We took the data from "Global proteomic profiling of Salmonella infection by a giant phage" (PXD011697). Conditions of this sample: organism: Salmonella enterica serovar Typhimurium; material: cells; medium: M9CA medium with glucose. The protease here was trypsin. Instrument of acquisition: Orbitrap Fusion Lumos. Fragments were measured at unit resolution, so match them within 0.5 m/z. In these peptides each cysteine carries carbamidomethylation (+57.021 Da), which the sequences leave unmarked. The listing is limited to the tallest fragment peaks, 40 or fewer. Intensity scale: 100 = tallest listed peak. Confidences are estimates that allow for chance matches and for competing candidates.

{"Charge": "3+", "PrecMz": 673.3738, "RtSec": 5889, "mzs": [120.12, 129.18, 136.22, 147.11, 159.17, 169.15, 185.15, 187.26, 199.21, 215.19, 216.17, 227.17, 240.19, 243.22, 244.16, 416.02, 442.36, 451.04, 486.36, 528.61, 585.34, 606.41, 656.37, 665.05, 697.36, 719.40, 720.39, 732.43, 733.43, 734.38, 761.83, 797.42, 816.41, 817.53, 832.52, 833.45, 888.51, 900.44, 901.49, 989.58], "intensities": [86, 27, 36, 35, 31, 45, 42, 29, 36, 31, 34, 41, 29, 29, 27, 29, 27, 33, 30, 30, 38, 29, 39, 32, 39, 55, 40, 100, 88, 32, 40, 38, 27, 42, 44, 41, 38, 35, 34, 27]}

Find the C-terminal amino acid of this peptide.
Lysine [K].

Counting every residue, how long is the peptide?
18 residues in total.

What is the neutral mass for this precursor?
With 1.00728 as the proton mass, (m/z − 1.00728) × 3 = 2017.100 Da.

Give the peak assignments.
147.11 y1; 606.41 y5; 719.40 y6; 832.52 y7; 185.15 b3^2+; 585.34 b5; 732.43 b6; 900.44 b8; 451.04 b8^2+; 486.36 b9^2+; 129.18 y1-H2O; 816.41 y15-H2O^2+; 120.12 immonium F

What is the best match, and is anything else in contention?
IRVDTFPAASQLINTLMK - confident

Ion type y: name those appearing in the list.
y1, y5, y6 and y7.

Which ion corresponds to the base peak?
Identity of m/z 732.43: b6 - the first 6 residues (IRVDTF), charge 1+.

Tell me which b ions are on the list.
b3, b5, b6, b8 and b9.